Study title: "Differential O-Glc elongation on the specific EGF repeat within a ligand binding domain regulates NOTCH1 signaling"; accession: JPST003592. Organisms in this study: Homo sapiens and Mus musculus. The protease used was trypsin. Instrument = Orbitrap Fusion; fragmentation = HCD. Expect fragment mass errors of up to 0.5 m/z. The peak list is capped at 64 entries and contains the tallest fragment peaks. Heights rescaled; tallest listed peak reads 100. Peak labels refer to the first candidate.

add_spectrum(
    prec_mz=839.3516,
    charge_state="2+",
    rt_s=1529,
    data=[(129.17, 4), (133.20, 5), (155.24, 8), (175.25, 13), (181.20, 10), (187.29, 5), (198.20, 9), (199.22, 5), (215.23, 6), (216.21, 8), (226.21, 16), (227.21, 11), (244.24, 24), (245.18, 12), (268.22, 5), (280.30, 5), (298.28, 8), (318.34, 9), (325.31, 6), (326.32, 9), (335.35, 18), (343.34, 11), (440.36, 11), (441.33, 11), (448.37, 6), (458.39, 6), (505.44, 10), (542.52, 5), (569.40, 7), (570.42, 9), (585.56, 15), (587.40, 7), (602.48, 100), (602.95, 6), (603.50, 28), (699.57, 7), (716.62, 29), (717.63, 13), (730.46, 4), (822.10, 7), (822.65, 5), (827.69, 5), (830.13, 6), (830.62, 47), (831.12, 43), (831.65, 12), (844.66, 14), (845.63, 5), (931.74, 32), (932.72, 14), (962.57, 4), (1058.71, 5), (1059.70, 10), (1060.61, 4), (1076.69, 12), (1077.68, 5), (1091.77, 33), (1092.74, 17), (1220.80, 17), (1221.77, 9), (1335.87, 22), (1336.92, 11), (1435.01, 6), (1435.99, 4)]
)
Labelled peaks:
- y1 +R, 175.25
- y2 +C(cam), 335.35
- y3 +L, 448.37
- y4 +G, 505.44
- y5 +P, 602.48
- y6 +N, 716.62
- y7 +Q, 844.66
- y8 +S, 931.74
- y9 +C(cam), 1091.77
- y10 +E, 1220.80
- y11 +N(deam), 1335.87
- y12 +V, 1435.01
- b2 +QD, 244.24
- b3 +V, 343.34
- b4 +N(deam), 458.39
- b5 +E, 587.40
- b8 +C(cam)SQ, 962.57
- b9 +N, 1076.69
- y2-NH3, 318.34
- y5-NH3, 585.56
- y6-NH3, 699.57
- y7-NH3, 827.69
- b2-H2O, 226.21
- b3-H2O, 325.31
- b3-NH3, 326.32
- b4-H2O, 440.36
- b4-NH3, 441.33
- b5-H2O, 569.40
- b5-NH3, 570.42
- b6-NH3, 730.46
- b9-H2O, 1058.71
- b9-NH3, 1059.70
- a2, 216.21
- precursor-H2O^2+, 830.62
- y6 isotope, 717.63
- y7 isotope, 845.63
- y8 isotope, 932.72
- b9-NH3 isotope, 1060.61
- b9 isotope, 1077.68
- y9 isotope, 1092.74
- y10 isotope, 1221.77
- y11 isotope, 1336.92
- y12 isotope, 1435.99
Proposed peptides: {"QDVN(deam)EC(cam)SQNPGLC(cam)R": "high, 99%"}
Modifications: deamidation on N4, carbamidomethylation on C6 and carbamidomethylation on C13
Chemical formula: C64H104N22O27S2
Monoisotopic mass: 1676.6883 Da
Precursor error: +0.2 ppm
Intensity explained: 75%
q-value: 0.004
Order not fixed by the main ion series: Q1-D2